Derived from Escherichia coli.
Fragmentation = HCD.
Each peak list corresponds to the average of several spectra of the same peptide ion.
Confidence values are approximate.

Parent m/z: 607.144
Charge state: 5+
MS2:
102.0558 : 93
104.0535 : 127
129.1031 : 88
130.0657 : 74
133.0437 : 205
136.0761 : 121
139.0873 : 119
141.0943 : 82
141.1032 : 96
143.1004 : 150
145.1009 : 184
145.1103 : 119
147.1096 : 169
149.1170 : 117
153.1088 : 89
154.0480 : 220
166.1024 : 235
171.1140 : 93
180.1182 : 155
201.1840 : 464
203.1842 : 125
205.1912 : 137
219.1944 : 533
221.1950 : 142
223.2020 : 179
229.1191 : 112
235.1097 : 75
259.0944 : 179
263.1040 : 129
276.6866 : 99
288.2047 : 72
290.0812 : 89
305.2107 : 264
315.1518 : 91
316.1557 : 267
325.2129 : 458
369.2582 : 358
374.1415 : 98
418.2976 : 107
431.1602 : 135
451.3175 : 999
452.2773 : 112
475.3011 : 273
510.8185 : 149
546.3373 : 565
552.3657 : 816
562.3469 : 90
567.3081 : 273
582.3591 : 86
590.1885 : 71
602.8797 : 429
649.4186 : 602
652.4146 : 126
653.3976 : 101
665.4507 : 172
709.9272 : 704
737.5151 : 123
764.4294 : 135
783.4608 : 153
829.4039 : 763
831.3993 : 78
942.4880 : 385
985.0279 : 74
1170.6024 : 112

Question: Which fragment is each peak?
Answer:
451.3175  y(1)
552.3657  y(2)
276.6866  y(2)++
665.4507  y(3)
737.5151  b(1)
369.2582  b(1)++
475.3011  b(3)++
510.8185  b(4)++
546.3373  b(5)++
602.8797  b(6)++
652.4146  b(7)++
709.9272  b(8)++
783.4608  b(9)++
567.3081  int PDAALV
102.0558  immonium E
133.0437  immonium C(cam)
305.2107  whole tag

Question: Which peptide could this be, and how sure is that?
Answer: (itraq8)-K(itraq8)PDAALVDFLC(cam)ENADVITK(itraq8) 0.99